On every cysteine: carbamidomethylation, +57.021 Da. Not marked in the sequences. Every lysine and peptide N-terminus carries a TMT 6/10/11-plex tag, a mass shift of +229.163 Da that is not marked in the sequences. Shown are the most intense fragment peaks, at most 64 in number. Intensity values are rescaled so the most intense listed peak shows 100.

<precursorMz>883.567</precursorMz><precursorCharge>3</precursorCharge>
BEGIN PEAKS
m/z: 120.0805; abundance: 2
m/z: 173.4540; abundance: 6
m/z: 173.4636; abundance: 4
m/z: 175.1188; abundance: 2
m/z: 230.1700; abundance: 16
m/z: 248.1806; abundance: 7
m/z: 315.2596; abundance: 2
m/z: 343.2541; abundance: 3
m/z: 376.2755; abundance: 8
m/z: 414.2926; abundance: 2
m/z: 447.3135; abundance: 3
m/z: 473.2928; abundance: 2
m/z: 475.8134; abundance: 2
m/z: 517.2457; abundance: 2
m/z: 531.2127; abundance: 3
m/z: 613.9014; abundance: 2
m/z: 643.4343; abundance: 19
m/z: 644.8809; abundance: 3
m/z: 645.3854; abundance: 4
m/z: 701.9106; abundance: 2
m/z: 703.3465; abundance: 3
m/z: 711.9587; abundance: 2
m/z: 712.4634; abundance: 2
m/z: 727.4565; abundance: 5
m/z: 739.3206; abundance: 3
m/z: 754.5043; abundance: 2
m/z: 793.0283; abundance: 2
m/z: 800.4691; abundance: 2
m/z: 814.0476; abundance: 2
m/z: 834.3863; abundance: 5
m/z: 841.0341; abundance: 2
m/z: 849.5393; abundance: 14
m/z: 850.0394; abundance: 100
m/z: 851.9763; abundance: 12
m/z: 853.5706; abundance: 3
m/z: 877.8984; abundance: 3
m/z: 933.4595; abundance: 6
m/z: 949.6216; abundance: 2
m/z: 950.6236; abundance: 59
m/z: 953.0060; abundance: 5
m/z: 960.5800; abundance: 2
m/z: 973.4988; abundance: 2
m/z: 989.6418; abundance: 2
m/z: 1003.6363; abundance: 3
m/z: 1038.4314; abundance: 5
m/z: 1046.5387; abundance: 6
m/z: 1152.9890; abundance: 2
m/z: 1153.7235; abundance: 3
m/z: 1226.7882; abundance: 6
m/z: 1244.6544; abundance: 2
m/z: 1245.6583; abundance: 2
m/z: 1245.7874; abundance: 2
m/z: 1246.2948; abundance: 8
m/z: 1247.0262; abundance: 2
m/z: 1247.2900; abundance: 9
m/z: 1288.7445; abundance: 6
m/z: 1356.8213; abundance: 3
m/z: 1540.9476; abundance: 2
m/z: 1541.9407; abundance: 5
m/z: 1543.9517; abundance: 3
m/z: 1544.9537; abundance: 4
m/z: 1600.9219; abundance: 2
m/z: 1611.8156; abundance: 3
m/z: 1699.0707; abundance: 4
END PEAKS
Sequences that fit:
1. IANILKDKDPPIPVAK: 0.99
Modified residues: only the fixed ones
Matched intensity: 59%
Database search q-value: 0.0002
Protein match: Protein disulfide-isomerase A4 (PDIA4, P13667)
Labelled peaks:
230.1700	cleaved tag
315.2596	a1
343.2541	b1
376.2755	y1
414.2926	b2
447.3135	y2
473.2928	internal KD
475.8134	y7^2
613.9014	b7^2
643.4343	y4
711.9587	y9^2
712.4634	y9^2 M+1
754.5043	b5
841.0341	b9-H2O^2
850.0394	b9^2
853.5706	y6
877.8984	precursor-NH3^3
950.6236	y7
1003.6363	b12^2
1153.7235	y15^2
1226.7882	b7
1699.0707	b9
Likely also present: DGDSVMVLPTIPEEEAKK [z=3] - b3 517.2457, b5 703.3465, b6 834.3863, b7 933.4595, b8 1046.5387, y7 1288.7445

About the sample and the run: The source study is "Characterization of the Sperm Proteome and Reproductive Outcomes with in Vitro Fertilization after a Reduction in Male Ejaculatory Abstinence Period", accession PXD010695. The sample was taken from Homo sapiens. The study asks why semen from a short ejaculatory abstinence gives better sperm quality and IVF outcomes. Normal men gave a semen sample after 3–7 days of abstinence and a second one after 1–3 hours, and sperm proteomes and protein lysine modifications were compared between the two abstinence periods. Recorded for this sample: material: sperm from semen; clinical group: normal. Digested with trypsin. Which instrument and fragmentation? Orbitrap Fusion and HCD.